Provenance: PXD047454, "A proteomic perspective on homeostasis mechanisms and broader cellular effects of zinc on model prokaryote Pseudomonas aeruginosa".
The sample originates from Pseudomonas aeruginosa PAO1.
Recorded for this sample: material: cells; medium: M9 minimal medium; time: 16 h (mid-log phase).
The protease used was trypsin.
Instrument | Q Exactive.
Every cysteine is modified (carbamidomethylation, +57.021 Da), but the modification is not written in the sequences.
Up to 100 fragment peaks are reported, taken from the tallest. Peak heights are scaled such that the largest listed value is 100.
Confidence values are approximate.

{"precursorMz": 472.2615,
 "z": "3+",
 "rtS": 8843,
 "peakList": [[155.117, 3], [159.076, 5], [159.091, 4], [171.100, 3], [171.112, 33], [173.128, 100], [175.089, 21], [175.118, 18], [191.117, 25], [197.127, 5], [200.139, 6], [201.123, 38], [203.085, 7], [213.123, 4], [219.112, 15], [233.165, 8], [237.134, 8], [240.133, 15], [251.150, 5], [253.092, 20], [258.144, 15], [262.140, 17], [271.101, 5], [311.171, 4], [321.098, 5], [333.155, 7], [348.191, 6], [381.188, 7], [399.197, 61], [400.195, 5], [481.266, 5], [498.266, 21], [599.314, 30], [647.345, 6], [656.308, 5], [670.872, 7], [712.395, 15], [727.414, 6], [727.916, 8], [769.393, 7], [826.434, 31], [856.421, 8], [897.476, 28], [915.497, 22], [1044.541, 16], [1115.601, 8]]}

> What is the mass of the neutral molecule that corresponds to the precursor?
A neutral mass of 1413.763 Da follows from (m/z − 1.00728) × 3.

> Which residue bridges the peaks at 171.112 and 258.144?
They sit 87.032 apart, and that matches serine (S) (residue mass 87.032).

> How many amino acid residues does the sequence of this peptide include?
Peptide length = 13 residues.

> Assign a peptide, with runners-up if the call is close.
  GLSLFANLTVHDK (confident)

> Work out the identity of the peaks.
171.112 (b2+), 173.128 (int LS-CO), 191.117 (int FA-CO), 201.123 (int LS), 219.112 (int FA), 237.134 (int VH), 240.133 (b3-H2O+), 253.092 (int HD), 258.144 (b3+), 262.140 (y2+), 333.155 (int FAN), 348.191 (y6-NH3++), 381.188 (y3-H2O+), 399.197 (y3+), 498.266 (y4+), 599.314 (y5+), 712.395 (y6+), 826.434 (y7+), 897.476 (y8+), 1044.541 (y9+)

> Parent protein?
Porin B (oprB, Q51485), residues 327 to 339 (shared; other genes: 1).

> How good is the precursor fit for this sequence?
Theory gives m/z 472.2611; the error is then +0.7 ppm.

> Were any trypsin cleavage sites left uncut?
None were missed.